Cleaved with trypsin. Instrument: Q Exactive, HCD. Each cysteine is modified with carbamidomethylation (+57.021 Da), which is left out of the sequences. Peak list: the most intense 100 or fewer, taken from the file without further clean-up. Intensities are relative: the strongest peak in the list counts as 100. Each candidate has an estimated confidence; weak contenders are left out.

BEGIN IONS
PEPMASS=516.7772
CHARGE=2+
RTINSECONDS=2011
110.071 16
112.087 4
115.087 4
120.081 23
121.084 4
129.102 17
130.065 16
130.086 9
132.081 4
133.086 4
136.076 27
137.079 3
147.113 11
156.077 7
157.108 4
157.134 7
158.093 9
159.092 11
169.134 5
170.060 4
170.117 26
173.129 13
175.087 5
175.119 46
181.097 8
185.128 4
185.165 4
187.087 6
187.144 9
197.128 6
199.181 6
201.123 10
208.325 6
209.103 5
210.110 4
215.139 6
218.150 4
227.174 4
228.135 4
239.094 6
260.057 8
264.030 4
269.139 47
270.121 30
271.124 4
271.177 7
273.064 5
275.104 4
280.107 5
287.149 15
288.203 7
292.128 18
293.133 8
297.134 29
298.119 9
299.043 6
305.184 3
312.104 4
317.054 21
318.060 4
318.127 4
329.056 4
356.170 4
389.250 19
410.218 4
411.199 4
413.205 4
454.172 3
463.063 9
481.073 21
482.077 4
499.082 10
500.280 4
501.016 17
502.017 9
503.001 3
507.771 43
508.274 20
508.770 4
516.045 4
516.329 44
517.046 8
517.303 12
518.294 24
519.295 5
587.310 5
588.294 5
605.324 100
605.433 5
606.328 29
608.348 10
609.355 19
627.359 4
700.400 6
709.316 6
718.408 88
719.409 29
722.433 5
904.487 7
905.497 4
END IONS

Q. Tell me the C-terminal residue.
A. R (arginine).

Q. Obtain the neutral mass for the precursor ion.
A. Take the m/z, subtract 1.00728, multiply what remains by 2, and you get 1031.540 Da.

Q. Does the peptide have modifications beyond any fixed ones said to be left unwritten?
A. No, nothing to report.

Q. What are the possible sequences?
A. QWLSETIR
ID confidence: 99%

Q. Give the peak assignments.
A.
175.119 y1
288.203 y2
389.250 y3
605.324 y5
718.408 y6
904.487 y7
157.108 y1-H2O
158.093 y1-NH3
271.177 y2-NH3
500.280 y4-H2O
587.310 y5-H2O
588.294 y5-NH3
700.400 y6-H2O
297.134 b2-H2O
298.119 b2-NH3
410.218 b3-H2O
411.199 b3-NH3
287.149 a2
507.771 parent-H2O²⁺
173.129 internal-LS-CO
187.144 internal-TI-CO
197.128 internal-TI-H2O
201.123 internal-LS
215.139 internal-TI
318.127 internal-SET
112.087 imm(R-NH3)
159.092 imm(W)
508.274 parent-H2O²⁺ iso1
606.328 y5 iso1
719.409 y6 iso1
905.497 y7 iso1